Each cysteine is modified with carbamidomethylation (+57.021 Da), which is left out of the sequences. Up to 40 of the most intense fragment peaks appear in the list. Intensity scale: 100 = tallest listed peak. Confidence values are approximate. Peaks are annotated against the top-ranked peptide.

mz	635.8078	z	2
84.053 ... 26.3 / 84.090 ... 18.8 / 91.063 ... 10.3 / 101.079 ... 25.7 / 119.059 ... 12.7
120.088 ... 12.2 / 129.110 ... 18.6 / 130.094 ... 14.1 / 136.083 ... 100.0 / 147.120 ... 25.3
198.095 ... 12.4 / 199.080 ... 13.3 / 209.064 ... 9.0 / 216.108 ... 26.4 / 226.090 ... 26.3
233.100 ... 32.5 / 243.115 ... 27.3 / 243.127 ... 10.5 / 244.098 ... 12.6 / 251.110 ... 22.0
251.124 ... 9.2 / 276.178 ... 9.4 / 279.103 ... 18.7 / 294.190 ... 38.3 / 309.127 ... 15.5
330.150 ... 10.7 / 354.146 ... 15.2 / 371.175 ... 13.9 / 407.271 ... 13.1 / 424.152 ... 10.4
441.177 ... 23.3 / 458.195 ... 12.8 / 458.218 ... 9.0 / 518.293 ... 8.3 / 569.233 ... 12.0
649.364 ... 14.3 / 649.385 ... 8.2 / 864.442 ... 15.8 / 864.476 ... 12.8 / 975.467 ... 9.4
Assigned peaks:
279.103  b2
407.271  y3
518.293  y4-NH3
649.364  y5
864.442  y7
Suggested sequence: YDQSQNQLFK
How sure: 0.90
Mods: none; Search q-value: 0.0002; From protein: Aliphatic amidase (amiE, O25067); Position in protein: 268-277; Organism: Helicobacter pylori; Measured neutral mass: 1269.601 Da; Stretches of unproven order: Y1-D2, S4-Q5, N6-Q7, L8-K10

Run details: Recorded for this sample: organism: Helicobacter pylori. Protease: trypsin.